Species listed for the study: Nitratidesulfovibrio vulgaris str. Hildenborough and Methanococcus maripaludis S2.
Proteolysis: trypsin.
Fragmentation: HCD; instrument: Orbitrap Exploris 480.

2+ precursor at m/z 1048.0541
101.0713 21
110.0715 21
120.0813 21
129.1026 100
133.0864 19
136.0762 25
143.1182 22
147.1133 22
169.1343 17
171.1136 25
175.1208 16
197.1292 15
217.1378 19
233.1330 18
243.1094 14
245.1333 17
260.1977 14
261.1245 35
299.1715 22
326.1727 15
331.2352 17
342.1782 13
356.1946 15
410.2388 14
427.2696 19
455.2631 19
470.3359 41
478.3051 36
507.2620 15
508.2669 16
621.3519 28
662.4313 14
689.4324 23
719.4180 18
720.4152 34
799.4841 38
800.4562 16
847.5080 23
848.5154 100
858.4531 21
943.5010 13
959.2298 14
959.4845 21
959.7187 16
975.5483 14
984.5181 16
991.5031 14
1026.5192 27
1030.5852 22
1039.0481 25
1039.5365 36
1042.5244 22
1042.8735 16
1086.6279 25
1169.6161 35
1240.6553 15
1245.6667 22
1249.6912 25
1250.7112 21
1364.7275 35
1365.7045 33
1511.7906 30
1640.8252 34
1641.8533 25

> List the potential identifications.
IGQGVEFDYSTVHAIFALK, probability 99%

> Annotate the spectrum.
immonium Q = 101.07; immonium H = 110.07; immonium F = 120.08; y1-H2O = 129.10; immonium Y = 136.08; a2 = 143.12; y1 = 147.11; b2 = 171.11; int(GQG) = 243.11; y2 = 260.20; b3 = 299.17; y3 = 331.24; int(GQGV) = 342.18; b4 = 356.19; a5 = 427.27; b5 = 455.26; y4 = 478.31; y6 = 662.43; y7 = 799.48; y18 2+ = 991.50; precursor-H2O 2+ = 1039.05; precursor-NH3 2+ = 1039.54; y10 = 1086.63; y11 = 1249.69; y12 = 1364.73; y13 = 1511.79; y14 = 1640.83

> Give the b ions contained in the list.
b2, b3, b4 and b5.

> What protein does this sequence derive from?
Carbamoyl phosphate synthase large chain (carB, Q6LYH8, Methanococcus maripaludis), residues 576 to 594.

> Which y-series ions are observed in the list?
y1, y2, y3, y4, y6, y7, y10, y11, y12, y13, y14 and y18.

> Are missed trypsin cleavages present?
Missed cleavages: none.